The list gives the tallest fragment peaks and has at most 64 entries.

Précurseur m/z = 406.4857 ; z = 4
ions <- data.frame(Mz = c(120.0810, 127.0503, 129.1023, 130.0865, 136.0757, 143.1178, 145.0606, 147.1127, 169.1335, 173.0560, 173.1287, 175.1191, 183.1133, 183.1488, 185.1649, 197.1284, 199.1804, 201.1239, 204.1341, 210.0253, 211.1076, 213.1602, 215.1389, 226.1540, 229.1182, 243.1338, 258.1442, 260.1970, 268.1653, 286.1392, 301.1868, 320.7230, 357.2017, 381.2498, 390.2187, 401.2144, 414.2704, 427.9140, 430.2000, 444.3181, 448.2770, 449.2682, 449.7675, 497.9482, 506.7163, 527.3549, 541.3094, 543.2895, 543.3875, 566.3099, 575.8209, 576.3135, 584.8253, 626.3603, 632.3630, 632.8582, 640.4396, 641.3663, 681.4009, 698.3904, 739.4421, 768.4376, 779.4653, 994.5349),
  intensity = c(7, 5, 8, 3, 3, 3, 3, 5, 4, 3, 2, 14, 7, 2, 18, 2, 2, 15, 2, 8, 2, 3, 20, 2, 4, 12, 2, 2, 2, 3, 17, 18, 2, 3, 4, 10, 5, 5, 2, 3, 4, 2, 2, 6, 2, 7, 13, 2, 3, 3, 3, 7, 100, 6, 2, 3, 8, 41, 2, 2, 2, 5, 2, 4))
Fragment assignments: 175.12: y1 +R | 401.21: y3 +PE | 626.36: y5 +PK | 739.44: y6 +L | 448.28: y7++ +R | 541.31: y9++ +GE | 584.83: y10++ +S | 390.22: y10+++ | 641.37: y11++ +I | 427.91: y11+++ | 243.13: b2 +LE | 575.82: y10-H2O++ | 576.31: y10-NH3++ | 632.36: y11-H2O++ | 632.86: y11-NH3++ | 215.14: a2 | 127.05: int(SG-H2O) | 145.06: int(SG) | 173.13: int(IS-CO) | 183.11: int(IS-H2O) | 185.16: int(VI-CO) | 201.12: int(IS) | 211.11: int(EV-H2O) | 213.16: int(VI) | 226.15: int(PK) | 229.12: int(EV) | 258.14: int(ISG)
Proposed sequence: LEVISGERLPKPER, firm
Mods: none; Chemical formula: C71H123N21O22; Mass error: -0.9 ppm; Intensity explained: 66%; Cleavages seen: 9 of 13; Species: Homo sapiens; Observed mass: 1621.914 Da; Order not fixed by the main ion series: L1-E2, G6-E7, P10-K11, P12-E13

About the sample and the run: Sampled organism(s): Homo sapiens. The peptide ions were fragmented by HCD.